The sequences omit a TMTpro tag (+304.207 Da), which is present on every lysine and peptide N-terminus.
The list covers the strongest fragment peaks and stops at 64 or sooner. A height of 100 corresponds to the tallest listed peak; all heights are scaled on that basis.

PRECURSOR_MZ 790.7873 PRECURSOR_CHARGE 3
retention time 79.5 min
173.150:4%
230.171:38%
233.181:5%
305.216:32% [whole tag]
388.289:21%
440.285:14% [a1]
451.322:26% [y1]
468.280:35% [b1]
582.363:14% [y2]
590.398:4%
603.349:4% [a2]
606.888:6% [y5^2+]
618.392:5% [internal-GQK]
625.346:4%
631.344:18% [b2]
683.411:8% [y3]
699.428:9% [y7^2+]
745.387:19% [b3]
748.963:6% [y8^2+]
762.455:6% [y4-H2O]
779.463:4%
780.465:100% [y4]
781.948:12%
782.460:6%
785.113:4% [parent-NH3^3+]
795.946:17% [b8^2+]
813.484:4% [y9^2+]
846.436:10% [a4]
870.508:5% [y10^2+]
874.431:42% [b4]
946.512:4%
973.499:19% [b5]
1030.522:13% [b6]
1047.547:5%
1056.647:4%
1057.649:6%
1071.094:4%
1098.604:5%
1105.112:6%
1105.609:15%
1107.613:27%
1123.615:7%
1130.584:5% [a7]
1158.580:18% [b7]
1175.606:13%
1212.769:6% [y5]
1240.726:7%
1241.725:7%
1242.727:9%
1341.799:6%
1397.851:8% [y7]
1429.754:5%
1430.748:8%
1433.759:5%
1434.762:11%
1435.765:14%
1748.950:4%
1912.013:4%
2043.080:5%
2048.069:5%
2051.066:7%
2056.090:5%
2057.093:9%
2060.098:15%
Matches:
#1 YYNEVGQKPTMK | 0.99
Mods: only the fixed ones
Theoretical neutral mass: 2369.3235 Da
Error: +7.0 ppm
Protein match: Ferrochelatase, mitochondrial (Fech, P22315)
Organism: Mus musculus

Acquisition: Source organism: Mus musculus. Sample conditions: run type: fraction series; material: cerebellum; fraction: 20. The digestion used trypsin. The spectra come from Orbitrap Exploris 480, and fragmentation was by HCD.